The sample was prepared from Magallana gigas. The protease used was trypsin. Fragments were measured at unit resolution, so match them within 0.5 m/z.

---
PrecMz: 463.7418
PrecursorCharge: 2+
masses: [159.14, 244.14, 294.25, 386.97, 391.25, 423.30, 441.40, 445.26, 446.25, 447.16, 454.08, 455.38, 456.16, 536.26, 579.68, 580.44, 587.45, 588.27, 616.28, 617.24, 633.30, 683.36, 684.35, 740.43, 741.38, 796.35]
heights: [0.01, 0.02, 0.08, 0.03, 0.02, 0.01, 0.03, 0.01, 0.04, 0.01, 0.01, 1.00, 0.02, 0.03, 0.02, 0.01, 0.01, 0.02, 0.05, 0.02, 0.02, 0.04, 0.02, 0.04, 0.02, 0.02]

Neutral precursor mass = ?
Result 925.469 Da; calc: (m/z − 1.00728) × 2.

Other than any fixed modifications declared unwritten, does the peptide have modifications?
No reportable modification.

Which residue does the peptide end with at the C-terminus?
K = lysine.

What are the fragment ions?
294.25 (y2); 423.30 (y3); 536.26 (y4); 683.36 (y5); 740.43 (y6); 391.25 (b3); 633.30 (b5); 616.28 (b5-NH3); 617.24 (b5-NH3 13C); 684.35 (y5 13C); 741.38 (y6 13C)

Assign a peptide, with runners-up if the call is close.
WGFIEFK, almost certain